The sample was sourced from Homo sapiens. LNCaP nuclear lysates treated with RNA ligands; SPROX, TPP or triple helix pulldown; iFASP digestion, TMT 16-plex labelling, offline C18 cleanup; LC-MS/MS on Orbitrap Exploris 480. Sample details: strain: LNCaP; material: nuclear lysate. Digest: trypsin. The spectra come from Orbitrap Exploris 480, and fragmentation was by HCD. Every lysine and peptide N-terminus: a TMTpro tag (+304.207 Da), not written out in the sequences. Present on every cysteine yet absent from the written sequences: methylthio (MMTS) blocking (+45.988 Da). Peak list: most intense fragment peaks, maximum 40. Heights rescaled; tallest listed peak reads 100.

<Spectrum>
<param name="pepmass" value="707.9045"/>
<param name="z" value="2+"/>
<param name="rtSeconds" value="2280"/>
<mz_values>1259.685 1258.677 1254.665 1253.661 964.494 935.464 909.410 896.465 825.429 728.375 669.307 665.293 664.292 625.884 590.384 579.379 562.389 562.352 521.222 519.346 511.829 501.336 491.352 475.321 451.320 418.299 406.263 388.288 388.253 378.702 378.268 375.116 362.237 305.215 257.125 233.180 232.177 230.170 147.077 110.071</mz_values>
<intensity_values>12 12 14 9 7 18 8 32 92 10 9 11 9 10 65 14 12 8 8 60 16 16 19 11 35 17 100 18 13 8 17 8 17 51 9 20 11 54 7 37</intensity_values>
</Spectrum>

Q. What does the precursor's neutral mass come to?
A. It comes to 1413.794 Da, via (m/z − 1.00728) × 2.

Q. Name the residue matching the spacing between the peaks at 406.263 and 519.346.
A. The difference is 113.083, which corresponds to leucine or isoleucine (L/I), residue mass 113.084.

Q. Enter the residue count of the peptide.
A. The peptide is 7 residues long.

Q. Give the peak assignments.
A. cleaved tag = 305.22 | internal-PCQ = 375.12 | a1 = 378.27 | b1 = 406.26 | y1 = 451.32 | a2 = 491.35 | b2-H2O = 501.34 | b2 = 519.35 | y2-NH3 = 562.35 | a3 = 562.39 | y2 = 579.38 | b3 = 590.38 | y3 = 728.38 | y4 = 825.43 | y5 = 896.47 | b6 = 964.49

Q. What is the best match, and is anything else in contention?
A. TIAPCQK (prob. 0.99)

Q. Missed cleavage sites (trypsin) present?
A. None.

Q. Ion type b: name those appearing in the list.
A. b1, b2, b3 and b6.

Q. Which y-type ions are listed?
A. y1, y2, y3, y4 and y5.

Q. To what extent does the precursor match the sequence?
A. m/z (calc) = 707.9057; error = -1.7 ppm.